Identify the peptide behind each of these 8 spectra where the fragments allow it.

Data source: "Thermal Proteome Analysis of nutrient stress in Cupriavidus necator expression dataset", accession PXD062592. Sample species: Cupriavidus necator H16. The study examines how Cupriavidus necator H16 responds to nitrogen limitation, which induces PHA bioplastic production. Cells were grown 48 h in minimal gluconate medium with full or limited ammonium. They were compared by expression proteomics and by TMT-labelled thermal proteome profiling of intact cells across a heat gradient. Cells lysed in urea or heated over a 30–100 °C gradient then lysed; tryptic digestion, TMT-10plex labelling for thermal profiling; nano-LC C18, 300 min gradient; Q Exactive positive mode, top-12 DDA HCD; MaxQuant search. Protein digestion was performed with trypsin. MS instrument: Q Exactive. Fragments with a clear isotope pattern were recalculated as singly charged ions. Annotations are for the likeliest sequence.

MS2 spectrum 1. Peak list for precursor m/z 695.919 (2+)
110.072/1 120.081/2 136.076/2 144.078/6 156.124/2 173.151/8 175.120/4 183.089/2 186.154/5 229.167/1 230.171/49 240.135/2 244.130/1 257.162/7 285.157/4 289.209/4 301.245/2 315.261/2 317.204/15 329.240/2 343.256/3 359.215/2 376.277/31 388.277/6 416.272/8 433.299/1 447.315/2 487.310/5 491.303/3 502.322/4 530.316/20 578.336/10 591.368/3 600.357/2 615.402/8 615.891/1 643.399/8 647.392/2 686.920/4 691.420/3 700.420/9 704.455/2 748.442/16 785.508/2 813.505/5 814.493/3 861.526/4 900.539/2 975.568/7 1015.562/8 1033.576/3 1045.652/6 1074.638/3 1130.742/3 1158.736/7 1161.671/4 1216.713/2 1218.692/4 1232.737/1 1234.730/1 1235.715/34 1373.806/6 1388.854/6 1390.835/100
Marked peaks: {"y1": 376.277, "y2": 491.303, "y3": 578.336, "y4": 691.420, "y5": 748.442, "y6": 861.526, "y7": 975.568, "y8": 1074.638, "b1": 317.204, "b2": 416.272, "b3": 530.316, "b4": 643.399, "b5": 700.420, "b6": 813.505, "b7": 900.539, "b8": 1015.562, "a1": 289.209, "a2": 388.277, "a3": 502.322, "a4": 615.402, "a6": 785.508, "prec-18^2": 686.920, "prec": 1390.835, "internal NIG": 285.157, "tag ion": 230.171}
Possible sequences:
  (+229.16)-SVNIGISDK(+229.16) (0.99)
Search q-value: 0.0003
Precursor neutral mass: 1389.823 Da
Peptide ends: one end was not made by the enzyme
Residues whose order the peaks leave open: none

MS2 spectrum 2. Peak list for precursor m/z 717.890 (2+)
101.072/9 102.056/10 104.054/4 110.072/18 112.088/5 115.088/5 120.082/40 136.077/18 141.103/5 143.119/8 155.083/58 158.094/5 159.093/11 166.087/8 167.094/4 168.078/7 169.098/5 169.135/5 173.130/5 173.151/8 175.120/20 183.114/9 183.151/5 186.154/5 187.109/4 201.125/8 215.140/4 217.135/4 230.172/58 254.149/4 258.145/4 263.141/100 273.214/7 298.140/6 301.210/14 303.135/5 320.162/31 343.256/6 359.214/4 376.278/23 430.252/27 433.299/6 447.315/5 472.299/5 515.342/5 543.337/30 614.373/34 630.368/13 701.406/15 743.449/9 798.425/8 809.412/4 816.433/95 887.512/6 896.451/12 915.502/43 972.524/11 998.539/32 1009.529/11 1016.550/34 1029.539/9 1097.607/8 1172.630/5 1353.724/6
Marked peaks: {"y1": 166.087, "y2": 263.141, "y3": 320.162, "b1": 301.210, "b2": 430.252, "b3": 543.337, "b4": 614.373, "b5": 701.406, "b6": 816.433, "b7": 915.502, "b8": 1016.550, "b6-18": 798.425, "b8-18": 998.539, "b9-18": 1097.607, "a1": 273.214, "a3": 515.342, "a7": 887.512, "internal GP": 155.083, "internal VT-28": 173.130, "internal VT-18": 183.114, "internal VT": 201.125, "internal VGP": 254.149, "internal TVG": 258.145, "imm E": 102.056, "imm F": 120.082, "tag ion": 230.172}
Possible sequences:
  (+229.16)-AELASDVTVGPF (0.99)
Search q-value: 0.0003
Precursor neutral mass: 1433.765 Da
Peptide ends: one end was not made by the enzyme
Residues whose order the peaks leave open: none

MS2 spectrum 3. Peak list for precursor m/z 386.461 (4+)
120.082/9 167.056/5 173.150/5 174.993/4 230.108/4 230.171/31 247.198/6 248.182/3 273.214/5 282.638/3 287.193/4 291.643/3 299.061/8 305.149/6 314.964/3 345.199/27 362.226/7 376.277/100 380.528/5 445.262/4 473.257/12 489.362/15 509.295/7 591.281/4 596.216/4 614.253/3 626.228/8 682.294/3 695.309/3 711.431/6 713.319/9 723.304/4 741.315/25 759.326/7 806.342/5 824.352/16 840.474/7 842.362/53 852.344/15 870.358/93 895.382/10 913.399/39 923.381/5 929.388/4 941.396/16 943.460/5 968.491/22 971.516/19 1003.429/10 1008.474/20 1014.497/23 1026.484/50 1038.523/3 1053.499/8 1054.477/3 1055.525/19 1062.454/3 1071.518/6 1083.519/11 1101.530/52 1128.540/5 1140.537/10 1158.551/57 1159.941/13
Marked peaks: {"y1": 376.277, "y2": 489.362, "y5": 840.474, "y6": 971.516, "b1": 345.199, "b2": 473.257, "b5": 870.358, "b6": 941.396, "b7": 1054.477, "b5-18": 852.344, "b6-18": 923.381, "a2": 445.262, "a5": 842.362, "a6": 913.399, "a7": 1026.484, "tag ion": 230.171}
Possible sequences:
  (+229.16)-DQVMEALLK(+229.16), carrying a calcium ion in place of two protons (+37.947 Da) at an undetermined site (0.90)
Precursor neutral mass: 1541.815 Da

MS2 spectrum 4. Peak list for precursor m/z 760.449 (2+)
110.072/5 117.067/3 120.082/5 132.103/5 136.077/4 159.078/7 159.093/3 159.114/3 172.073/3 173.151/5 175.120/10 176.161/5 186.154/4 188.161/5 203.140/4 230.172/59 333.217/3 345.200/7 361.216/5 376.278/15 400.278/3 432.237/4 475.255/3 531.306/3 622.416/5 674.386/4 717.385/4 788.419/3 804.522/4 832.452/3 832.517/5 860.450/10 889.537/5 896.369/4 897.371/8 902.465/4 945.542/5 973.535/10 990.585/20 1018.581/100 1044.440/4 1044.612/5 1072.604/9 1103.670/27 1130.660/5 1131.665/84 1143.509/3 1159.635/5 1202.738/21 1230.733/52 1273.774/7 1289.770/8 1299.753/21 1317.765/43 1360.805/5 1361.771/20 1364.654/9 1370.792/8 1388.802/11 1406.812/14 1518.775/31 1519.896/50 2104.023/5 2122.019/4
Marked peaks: {"y1": 132.103, "y2": 203.140, "b1": 361.216, "b2": 475.255, "b3": 832.517, "b4": 889.537, "b5": 1018.581, "b6": 1131.665, "b7": 1230.733, "b8": 1317.765, "b9": 1388.802, "b8-18": 1299.753, "b9-18": 1370.792, "a1": 333.217, "a3": 804.522, "a5": 990.585, "a6": 1103.670, "a7": 1202.738, "a8": 1289.770, "a9": 1360.805, "prec": 1519.896, "internal SA": 159.078, "tag ion": 230.172}
Possible sequences:
  (+229.16)-MNK(+229.16)GELVSAI (0.99)
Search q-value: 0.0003
Precursor neutral mass: 1518.883 Da
Peptide ends: one end was not made by the enzyme
Residues whose order the peaks leave open: none

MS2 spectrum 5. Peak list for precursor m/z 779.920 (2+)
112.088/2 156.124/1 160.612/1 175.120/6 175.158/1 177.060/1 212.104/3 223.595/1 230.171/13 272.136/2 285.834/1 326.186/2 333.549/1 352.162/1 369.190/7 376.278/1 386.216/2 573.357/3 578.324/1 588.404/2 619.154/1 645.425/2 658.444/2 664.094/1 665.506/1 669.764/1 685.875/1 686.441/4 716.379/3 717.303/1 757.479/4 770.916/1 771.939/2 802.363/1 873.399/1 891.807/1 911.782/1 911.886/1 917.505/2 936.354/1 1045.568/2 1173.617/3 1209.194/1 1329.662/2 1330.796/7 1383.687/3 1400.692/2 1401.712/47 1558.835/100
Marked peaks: {"y1": 175.120, "y3": 386.216, "y6": 802.363, "y7": 873.399, "b3": 573.357, "b4": 686.441, "b5": 757.479, "b6": 917.505, "b7": 1045.568, "b8": 1173.617, "y2-17": 272.136, "y3-17": 369.190, "a4": 658.444, "prec-18^2": 770.916, "prec": 1558.835, "imm R-17": 112.088, "tag ion": 230.171}
Possible sequences:
  (+229.16)-KSQIAC(+57.02)QQPNR (0.50)
  K(+229.16)SQIAC(+57.02)QQPNR (0.40)
Positional isomers that this scan does not fully resolve.
Precursor neutral mass: 1557.825 Da

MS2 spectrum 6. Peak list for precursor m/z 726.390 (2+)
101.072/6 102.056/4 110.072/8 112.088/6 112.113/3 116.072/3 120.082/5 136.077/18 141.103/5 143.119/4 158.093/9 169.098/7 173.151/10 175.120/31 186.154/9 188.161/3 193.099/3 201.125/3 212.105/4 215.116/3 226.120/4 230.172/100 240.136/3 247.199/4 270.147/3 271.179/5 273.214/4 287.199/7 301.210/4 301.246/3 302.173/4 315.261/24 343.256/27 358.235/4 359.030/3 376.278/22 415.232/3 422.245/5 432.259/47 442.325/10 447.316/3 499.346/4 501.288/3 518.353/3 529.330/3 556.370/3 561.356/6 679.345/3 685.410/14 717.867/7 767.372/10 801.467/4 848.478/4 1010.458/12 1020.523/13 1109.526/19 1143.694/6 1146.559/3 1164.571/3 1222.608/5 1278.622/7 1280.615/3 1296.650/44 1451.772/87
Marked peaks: {"y1": 175.120, "y4": 432.259, "y7": 767.372, "y10": 1010.458, "y11": 1109.526, "b1": 343.256, "b2": 442.325, "b3": 499.346, "b4": 556.370, "b5": 685.410, "b6": 848.478, "b8": 1020.523, "b10": 1164.571, "y1-17": 158.093, "y2-17": 271.179, "y4-17": 415.232, "b10-18": 1146.559, "a1": 315.261, "prec": 1451.772, "imm E": 102.056, "imm R-17": 112.088, "imm Y": 136.077, "tag ion": 230.172}
Possible sequences:
  (+229.16)-IVGGEYGDGSLR (0.99)
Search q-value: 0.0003
Precursor neutral mass: 1450.765 Da
Peptide ends: one end was not made by the enzyme
Residues whose order the peaks leave open: G7-D8, G9-S10

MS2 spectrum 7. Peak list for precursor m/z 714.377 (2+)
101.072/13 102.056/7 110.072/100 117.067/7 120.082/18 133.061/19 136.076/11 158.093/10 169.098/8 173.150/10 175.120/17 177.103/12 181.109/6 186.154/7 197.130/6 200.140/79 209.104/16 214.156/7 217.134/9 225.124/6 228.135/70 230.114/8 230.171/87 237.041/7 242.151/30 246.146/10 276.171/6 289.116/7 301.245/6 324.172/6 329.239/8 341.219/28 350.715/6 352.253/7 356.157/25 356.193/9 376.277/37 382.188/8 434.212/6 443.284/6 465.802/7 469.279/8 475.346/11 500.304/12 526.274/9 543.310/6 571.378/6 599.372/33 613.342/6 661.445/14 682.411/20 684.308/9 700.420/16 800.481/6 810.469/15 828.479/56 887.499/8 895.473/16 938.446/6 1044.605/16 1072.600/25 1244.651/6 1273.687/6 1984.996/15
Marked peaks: {"y3": 356.157, "b1": 329.239, "b2": 443.284, "b3": 500.304, "b4": 599.372, "b5": 700.420, "b6": 828.479, "b8": 1072.600, "b5-18": 682.411, "b6-18": 810.469, "a1": 301.245, "a4": 571.378, "a6": 800.481, "a8": 1044.605, "internal PFH": 382.188, "imm Q": 101.072, "imm E": 102.056, "imm H": 110.072, "imm F": 120.082, "tag ion": 230.171}
Possible sequences:
  (+229.16)-VNGVTQPFHAE (0.99)
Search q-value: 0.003
Precursor neutral mass: 1426.739 Da
Peptide ends: one end was not made by the enzyme
Residues whose order the peaks leave open: P7-F8, H9-E11

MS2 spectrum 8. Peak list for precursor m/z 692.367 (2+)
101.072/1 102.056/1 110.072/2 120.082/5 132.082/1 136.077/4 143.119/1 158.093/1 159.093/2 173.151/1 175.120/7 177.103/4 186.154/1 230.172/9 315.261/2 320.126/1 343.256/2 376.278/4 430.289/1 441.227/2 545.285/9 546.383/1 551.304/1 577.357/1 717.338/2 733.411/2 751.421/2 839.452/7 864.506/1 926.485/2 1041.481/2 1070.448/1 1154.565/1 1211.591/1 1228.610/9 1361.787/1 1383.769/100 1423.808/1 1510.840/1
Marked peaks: {"y1": 175.120, "y4": 545.285, "y8": 1041.481, "b1": 343.256, "b2": 430.289, "b3": 577.357, "b5": 839.452, "b6": 926.485, "y1-17": 158.093, "y3-17": 441.227, "a1": 315.261, "imm F": 120.082, "imm W": 159.093, "tag ion": 230.172}
Possible sequences:
  (+229.16)-LSFFDSPWR (0.99)
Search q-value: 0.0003
Precursor neutral mass: 1382.719 Da
Peptide ends: one end was not made by the enzyme
Residues whose order the peaks leave open: F4-D5, P7-W8